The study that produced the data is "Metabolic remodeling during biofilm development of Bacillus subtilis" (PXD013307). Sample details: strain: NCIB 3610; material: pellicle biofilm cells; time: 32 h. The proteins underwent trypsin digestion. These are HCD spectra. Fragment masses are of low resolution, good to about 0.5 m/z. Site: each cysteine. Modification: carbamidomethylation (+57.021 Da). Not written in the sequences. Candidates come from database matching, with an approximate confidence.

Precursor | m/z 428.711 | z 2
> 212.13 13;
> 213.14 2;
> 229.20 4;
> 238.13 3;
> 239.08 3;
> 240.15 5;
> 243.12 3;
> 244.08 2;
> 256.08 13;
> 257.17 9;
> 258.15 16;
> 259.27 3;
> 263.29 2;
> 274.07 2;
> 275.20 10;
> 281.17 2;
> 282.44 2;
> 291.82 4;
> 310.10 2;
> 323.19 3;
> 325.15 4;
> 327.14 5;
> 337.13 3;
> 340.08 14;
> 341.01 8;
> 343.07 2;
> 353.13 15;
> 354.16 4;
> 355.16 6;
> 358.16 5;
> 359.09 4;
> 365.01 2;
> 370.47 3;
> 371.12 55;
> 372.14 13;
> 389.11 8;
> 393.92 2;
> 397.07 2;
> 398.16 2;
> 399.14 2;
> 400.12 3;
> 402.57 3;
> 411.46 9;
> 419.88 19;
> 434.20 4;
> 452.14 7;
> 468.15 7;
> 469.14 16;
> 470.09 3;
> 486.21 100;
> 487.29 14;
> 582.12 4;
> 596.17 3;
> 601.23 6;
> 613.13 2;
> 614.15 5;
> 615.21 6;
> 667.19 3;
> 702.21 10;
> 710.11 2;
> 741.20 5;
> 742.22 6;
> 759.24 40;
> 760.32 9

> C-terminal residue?
Lysine (K).

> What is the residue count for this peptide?
Residues: 7.

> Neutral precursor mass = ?
855.407 Da [(m/z − 1.00728) × 2].

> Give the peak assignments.
- y(4), 486.21
- b(2) +QE, 258.15
- b(2)-H2O, 240.15
- a(3), 343.07
- b(3)-H2O or y(3)-H2O, 353.13
- y(3) or b(3), 371.12
- b(4)-NH3 or y(4)-NH3, 469.14
- precursor-H2O++, 419.88
- y(4) M+1, 487.29

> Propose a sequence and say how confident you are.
{"QELDSHK": "confident"}

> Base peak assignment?
m/z 486.21 represents y(4), namely the last 4 residues (DSHK), charge 1+.

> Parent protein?
Phage/plasmid primase, P4 family (QL281_13130, A0AAQ3ELP5), residues 428 to 434.

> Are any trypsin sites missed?
None were missed.

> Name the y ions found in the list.
y4.